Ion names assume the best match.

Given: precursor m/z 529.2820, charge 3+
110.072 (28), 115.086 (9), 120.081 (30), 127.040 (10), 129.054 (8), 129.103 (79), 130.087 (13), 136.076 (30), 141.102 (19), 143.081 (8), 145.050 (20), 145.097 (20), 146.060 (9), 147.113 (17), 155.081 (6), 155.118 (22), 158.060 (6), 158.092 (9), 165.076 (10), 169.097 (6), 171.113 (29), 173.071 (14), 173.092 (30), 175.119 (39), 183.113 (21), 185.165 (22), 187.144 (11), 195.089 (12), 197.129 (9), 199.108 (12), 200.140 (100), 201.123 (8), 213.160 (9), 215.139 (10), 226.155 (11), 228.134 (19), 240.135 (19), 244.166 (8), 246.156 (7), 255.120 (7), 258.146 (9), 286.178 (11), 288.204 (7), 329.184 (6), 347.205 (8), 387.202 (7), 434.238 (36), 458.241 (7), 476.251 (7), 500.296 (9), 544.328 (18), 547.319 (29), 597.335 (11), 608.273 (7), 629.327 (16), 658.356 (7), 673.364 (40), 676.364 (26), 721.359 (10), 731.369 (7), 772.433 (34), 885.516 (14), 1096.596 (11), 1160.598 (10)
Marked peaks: 147.113 is y1 +K, 608.273 is y5, 721.359 is y6 +L, 1160.598 is y10, 629.327 is y11 2+ +P, 228.134 is b2 +NI, 329.184 is b3 +T, 129.103 is y1-H2O, 130.087 is y1-NH3, 258.146 is y2-H2O, 1096.596 is y10-CH4SO, 597.335 is y11-CH4SO 2+, 200.140 is a2
Best hit: NITPPKDVLNAM(ox)EK
Probability correct: 90%
Other contenders: none close
Molecular formula: C68H116N18O23S
Mass error: +3.8 ppm
Share of listed intensity explained: 28%
Order not shown by the fragments: N1-I2, P5-V8, N10-E13

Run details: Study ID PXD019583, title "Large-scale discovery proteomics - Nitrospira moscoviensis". The sample is from Nitrospira moscoviensis. Proteins were proteolysed with trypsin. These spectra were measured on Q Exactive.